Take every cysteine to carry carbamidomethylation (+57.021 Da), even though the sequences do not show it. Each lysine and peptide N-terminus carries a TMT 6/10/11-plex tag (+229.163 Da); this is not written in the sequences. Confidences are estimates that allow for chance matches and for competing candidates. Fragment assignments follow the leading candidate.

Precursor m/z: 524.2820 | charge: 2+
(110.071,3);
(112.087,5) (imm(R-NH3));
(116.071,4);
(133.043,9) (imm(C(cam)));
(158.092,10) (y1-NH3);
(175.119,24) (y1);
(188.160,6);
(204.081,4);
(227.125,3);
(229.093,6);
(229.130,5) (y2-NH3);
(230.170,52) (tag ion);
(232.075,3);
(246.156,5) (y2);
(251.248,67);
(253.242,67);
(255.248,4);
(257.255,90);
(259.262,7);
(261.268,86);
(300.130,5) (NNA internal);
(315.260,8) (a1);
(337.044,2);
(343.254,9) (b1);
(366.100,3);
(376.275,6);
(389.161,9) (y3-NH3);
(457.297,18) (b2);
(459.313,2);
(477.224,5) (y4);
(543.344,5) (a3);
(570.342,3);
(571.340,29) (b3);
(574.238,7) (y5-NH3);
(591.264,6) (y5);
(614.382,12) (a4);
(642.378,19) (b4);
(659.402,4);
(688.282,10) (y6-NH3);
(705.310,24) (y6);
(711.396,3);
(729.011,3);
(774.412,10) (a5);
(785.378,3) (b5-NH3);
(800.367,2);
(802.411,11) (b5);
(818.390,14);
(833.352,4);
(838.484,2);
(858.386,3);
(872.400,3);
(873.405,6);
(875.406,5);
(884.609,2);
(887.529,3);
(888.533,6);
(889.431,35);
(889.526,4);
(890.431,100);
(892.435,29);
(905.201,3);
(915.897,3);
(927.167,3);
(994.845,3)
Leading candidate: INNACAR 99%
Chemical formula: C39[13C]4H75N14[15N]O13S; Matched intensity: 33%; Cleavages seen: 6 of 6; Taxon: Mytilus galloprovincialis; Residues whose order the peaks leave open: none

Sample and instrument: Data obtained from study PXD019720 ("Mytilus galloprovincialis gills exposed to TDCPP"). Sampled organism(s): Mytilus galloprovincialis. Recorded for this sample: run type: fraction series; material: gills; mixed conditions: control, solvent control (acetone) and TDCPP 10 µg/L at 7 and 28 days; extract: high pH reversed-phase peptide fraction; fraction: fraction 4. The digest was prepared with trypsin. MS instrument: LTQ Orbitrap Elite.